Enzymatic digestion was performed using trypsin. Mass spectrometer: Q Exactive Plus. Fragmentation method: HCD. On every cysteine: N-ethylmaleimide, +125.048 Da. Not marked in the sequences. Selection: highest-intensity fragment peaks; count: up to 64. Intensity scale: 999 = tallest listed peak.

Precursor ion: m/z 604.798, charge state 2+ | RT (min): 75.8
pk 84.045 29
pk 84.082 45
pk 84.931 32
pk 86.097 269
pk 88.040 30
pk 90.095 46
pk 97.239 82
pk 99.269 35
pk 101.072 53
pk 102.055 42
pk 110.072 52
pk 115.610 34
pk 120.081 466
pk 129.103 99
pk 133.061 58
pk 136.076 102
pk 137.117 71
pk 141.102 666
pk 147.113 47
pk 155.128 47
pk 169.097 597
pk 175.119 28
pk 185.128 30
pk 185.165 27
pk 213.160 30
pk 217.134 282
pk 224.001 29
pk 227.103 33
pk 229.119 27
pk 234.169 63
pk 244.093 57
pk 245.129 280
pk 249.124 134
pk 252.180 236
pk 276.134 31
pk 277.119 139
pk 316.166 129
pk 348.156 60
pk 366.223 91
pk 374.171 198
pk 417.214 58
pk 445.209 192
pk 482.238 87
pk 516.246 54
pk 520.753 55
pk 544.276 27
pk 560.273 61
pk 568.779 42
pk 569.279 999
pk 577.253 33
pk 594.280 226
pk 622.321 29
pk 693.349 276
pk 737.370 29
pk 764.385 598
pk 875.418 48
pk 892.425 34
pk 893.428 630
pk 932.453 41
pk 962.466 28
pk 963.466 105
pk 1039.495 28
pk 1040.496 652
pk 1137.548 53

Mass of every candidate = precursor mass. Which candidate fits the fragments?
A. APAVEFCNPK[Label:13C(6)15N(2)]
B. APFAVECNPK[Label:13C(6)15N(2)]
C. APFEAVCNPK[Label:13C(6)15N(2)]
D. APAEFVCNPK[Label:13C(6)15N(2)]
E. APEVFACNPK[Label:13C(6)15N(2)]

Chosen: C (APFEAVCNPK[Label:13C(6)15N(2)]). For the b and y ions, the match counts are 9 for A, 11 for B, 15 for C, 11 for D and 10 for E.

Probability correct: 0.99
Peak assignments: 569.279 (y9 2+), 141.102 (a2), 1040.496 (y8), 893.428 (y7), 764.385 (y6), 169.097 (b2), 120.081 (immonium F), 217.134 (int. PF-CO), 245.129 (int. PF), 693.349 (y5), 252.180 (y2), 594.280 (y4), 374.171 (int. PFE), 445.209 (b4), 277.119 (int. FE), 249.124 (int. FE-CO), 316.166 (b3), 366.223 (y3), 137.117 (y1-H2O), 234.169 (y2-H2O), 560.273 (y9-H2O 2+), 348.156 (int. FEA), 417.214 (a4), 520.753 (y8 2+), 516.246 (b5), 1137.548 (y9), 875.418 (y7-H2O), 155.128 (y1), 102.055 (immonium E), 577.253 (y4-NH3), 84.045 (immonium E-H2O), 544.276 (int. PFEAV)